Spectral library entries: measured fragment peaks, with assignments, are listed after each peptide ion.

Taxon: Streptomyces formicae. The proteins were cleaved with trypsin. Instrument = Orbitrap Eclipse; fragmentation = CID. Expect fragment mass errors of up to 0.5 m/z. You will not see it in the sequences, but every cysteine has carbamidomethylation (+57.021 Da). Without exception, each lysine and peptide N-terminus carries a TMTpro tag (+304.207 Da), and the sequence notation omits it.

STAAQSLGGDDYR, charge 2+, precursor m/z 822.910
321.13 42 y2-NH3
327.28 18
338.13 564 y2
338.68 36
339.18 22
392.22 47 b1
451.31 19
453.19 88 y3
493.28 48 b2
539.19 14
539.58 17
547.13 22
548.19 15
552.29 16
564.29 57 b3
607.15 14
623.38 32
624.41 23
632.33 15
635.32 90 b4
665.36 23
676.79 14
682.29 64 y6
712.24 21
735.48 30 a5
763.47 99 b5
770.24 14
778.56 20
781.93 14
788.24 37
793.45 14
795.40 53 y7
795.88 30
796.51 20
800.91 35
801.91 19
804.91 53
805.38 35
807.69 14
808.19 16
811.13 30
813.90 135 precursor-H2O²⁺
814.37 80
839.08 14
850.44 53 b6
882.43 65 y8
922.26 14
930.45 20
931.03 25
945.51 36 b7-H2O
948.87 22
950.75 16
951.49 35
957.85 16
958.45 16
963.45 50 b7
963.87 31
982.92 16
993.34 22 y9-NH3
1008.02 14
1010.43 48 y9
1020.36 17
1077.61 19 b9
1078.61 14 b9 isotope
1081.45 55 y10
1082.54 17 y10 isotope
1150.53 21
1152.52 71 y11
1153.49 23 y11 isotope
1156.02 15
1192.65 308 b10
1193.51 16 b10 isotope
1193.83 27
1209.58 17
1253.44 40
1253.78 39
1289.59 29 b11-H2O
1290.65 18
1307.25 24
1307.65 999 b11
1308.57 168 b11 isotope
1340.43 20
1341.63 14
1415.73 54
1457.81 15
1469.62 57
1470.47 17
1470.78 21
1483.66 49
1484.69 130
1485.06 19
1485.38 21
1485.72 52
1486.63 59
1487.64 433
1488.63 227
1489.54 145
1490.71 210
1491.57 49
1516.53 15
Match confidence: firm

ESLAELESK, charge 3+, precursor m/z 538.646
201.10 14
226.16 18
230.16 26
243.04 58
260.71 12
274.12 14
289.16 12
305.11 16
309.20 11
316.15 51
316.59 11
325.13 47
326.18 13
334.11 27
334.57 14
353.26 52 b4²⁺
354.10 41
372.11 41
372.64 10
373.09 14
381.65 96 y4-H2O²⁺
382.28 38
388.41 18
390.75 53 y4²⁺
417.16 27
417.77 307 b5²⁺
418.43 15
434.37 25
437.24 23
443.14 23
446.18 33
451.29 519 y1
452.27 46 y1 isotope
455.21 37 y5²⁺
460.16 23
464.79 16
465.22 32 b6-H2O²⁺
473.30 14
473.67 17
474.27 999 b6²⁺
474.83 198
481.71 19
490.85 16
494.30 13
502.30 21
503.54 262
517.34 15
520.41 73 y2-H2O
521.04 15
524.80 29
525.22 17
526.17 20
526.70 349
529.31 18
529.79 81 b7-H2O²⁺
530.21 17
532.62 99 precursor-H2O³⁺
568.26 20
568.74 17
573.76 20
581.77 16
582.27 549 b8²⁺
582.79 175
588.01 14
616.38 26 b3-H2O
631.36 21
634.42 76 b3
635.38 11 b3 isotope
649.41 193 y3-H2O
650.31 39
665.97 11
666.37 18
667.38 207 y3
668.10 15
668.44 30
705.37 202 b4
706.41 30 b4 isotope
762.50 33 y4-H2O
787.47 10
803.47 17
816.41 16
833.45 35
834.43 613 b5
835.38 139 b5 isotope
836.21 15
915.50 11
947.52 81 b6
948.45 42 b6 isotope
Match confidence: firm

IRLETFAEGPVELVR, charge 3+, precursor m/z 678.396
311.19 58
339.15 64
387.26 255 y3
394.72 67
408.76 135 b4²⁺
422.20 54
440.26 288
441.23 42
450.81 60
451.37 170
452.25 44
515.36 55
516.33 144 y4
518.82 52
527.81 209
532.80 59
538.28 72
549.40 55
550.39 42
565.32 45
566.23 52
568.35 217 b7²⁺
568.98 68
571.21 47
576.77 82
577.29 482
595.46 141
596.33 74
612.26 102
612.90 723
618.86 96
621.78 130
627.83 93
632.87 655 b8²⁺
633.42 233
643.30 158
650.20 62
652.37 77
660.27 176
660.78 67
661.41 347 b9²⁺
661.98 129
663.59 85
664.05 173
664.41 79
666.31 80
669.26 106
669.81 77
709.81 55
710.49 47
712.46 183 y6
713.35 57 y6 isotope
719.78 51
720.34 69
745.29 43
759.36 115 b11²⁺
759.92 70
769.45 541 y7
770.22 56
770.53 79
796.90 47
797.44 48
799.46 49
809.88 60
823.97 617 b12²⁺
824.44 398
824.89 45
853.94 72
866.48 48
880.44 343 b13²⁺
880.94 281
881.66 41
898.50 246 y8
899.44 79 y8 isotope
902.52 77
916.49 634
917.44 91
929.99 218 b14²⁺
930.52 162
936.40 80
936.96 579
937.49 627
937.96 415
938.47 999
938.99 893
939.51 644
940.02 668
940.53 211
951.42 72
951.99 76
952.48 227 y9-NH3
952.99 198
953.88 76
969.54 141 y9
1084.51 47
1116.66 57 y10
1141.58 50
1217.59 150 y11
1218.44 44 y11 isotope
1264.64 55 b8
Match confidence: firm